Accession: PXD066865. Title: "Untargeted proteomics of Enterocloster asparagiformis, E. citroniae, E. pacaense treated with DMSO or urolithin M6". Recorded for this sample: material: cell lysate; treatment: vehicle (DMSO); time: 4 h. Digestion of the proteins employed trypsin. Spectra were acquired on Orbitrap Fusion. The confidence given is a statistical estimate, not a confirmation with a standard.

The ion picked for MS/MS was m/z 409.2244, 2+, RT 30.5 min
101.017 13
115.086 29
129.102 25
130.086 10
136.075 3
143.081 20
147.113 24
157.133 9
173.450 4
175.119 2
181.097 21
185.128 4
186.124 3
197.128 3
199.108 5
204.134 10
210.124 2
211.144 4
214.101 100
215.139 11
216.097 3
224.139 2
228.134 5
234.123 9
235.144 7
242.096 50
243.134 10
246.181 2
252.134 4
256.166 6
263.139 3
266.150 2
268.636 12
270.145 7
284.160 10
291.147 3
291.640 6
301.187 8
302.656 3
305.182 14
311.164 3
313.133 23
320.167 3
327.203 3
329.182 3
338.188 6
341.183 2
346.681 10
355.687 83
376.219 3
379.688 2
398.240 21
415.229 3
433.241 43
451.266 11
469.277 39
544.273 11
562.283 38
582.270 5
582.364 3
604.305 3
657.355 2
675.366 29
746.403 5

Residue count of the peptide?
Its length is 9 residues.

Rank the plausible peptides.
AALEGATGK (99%)

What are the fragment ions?
a2 115.086; y1-H2O 129.102; y1-NH3 130.086; b2 143.081; y1 147.113; y2-H2O 186.124; y2 204.134; b3 256.166; y3 305.182; y7-H2O++ 329.182; y7++ 338.188; y4 376.219; y5-H2O 415.229; y5 433.241; y6-H2O 544.273; y6 562.283; y7-H2O 657.355; y7 675.366; y8 746.403

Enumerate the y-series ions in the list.
y1, y2, y3, y4, y5, y6, y7 and y8.